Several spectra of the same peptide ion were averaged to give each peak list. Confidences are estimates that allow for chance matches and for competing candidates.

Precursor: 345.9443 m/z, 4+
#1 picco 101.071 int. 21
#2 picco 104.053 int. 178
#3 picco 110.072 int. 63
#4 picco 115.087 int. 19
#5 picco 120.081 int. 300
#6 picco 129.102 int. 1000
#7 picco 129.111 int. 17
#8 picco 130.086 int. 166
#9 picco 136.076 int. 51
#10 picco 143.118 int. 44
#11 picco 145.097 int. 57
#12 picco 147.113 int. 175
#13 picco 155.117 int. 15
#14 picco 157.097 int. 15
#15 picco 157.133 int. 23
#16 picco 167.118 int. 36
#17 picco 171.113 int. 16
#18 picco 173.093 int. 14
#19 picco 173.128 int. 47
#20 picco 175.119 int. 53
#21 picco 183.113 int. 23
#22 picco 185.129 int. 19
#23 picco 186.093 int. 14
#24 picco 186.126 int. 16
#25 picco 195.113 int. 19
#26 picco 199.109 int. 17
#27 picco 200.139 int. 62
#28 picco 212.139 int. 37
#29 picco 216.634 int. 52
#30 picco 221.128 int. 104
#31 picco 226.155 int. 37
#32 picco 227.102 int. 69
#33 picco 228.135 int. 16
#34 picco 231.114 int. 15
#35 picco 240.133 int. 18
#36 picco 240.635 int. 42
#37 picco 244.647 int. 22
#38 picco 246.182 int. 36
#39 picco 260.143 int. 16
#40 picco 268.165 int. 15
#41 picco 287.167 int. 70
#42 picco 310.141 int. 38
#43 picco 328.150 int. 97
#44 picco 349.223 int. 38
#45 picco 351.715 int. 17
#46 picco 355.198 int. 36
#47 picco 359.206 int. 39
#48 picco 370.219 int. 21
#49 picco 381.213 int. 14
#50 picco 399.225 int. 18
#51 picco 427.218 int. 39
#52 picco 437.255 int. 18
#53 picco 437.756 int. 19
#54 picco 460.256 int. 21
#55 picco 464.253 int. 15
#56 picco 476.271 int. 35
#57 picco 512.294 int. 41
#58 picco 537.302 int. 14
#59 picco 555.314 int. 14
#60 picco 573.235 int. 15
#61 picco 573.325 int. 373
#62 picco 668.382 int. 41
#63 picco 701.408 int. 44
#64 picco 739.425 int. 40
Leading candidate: MKTFTAKPETVK (almost certain, 99%)
Modified residues: none | Formula: C62H105N15O18S | Theoretical neutral mass: 1379.7483 Da | Residues whose order the peaks leave open: M1-K2, T3-F4, T5-K7, E9-T10
Peak identities: {"104.053": "Imm-M", "120.081": "Imm-F", "129.102": "y1-18", "130.086": "y1-17", "147.113": "y1", "246.182": "y2", "260.143": "b2", "287.167": "y5^2", "310.141": "internal-PET-18", "328.150": "internal-PET", "355.198": "internal-KPE", "427.218": "internal-PETV", "437.255": "y8^2", "437.756": "y8^2 M+1", "476.271": "y4", "555.314": "y5-18", "573.325": "y5"}

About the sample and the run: Organism(s): Escherichia coli. Spectra were acquired by HCD fragmentation.